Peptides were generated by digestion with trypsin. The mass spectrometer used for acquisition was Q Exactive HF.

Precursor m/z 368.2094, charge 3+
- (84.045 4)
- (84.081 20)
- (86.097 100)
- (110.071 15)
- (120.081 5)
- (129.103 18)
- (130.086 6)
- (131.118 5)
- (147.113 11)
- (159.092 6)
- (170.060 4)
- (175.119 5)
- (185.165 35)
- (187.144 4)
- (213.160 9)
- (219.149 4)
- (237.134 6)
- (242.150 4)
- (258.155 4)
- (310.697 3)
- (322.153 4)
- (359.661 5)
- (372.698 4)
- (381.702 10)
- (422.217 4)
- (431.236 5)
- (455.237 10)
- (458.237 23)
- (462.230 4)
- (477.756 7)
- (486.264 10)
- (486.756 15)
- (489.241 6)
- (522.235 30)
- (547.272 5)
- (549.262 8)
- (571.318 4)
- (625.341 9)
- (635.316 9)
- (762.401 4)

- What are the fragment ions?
  y1 +K: 147.113
y5: 455.237
y7 +GI: 625.341
y8 +H: 762.401
y8^2: 381.702
y9^2 +V: 431.236
b2 +IQ: 242.150
y1-H2O: 129.103
y1-NH3: 130.086
y10-NH3^2: 486.756
int VH: 237.134
int QVHG: 422.217
imm Q-NH3: 84.045
imm K-NH3: 84.081
imm L/I: 86.097
imm H: 110.071

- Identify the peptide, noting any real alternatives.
  IQVHGIGGGHK (confidence 99%)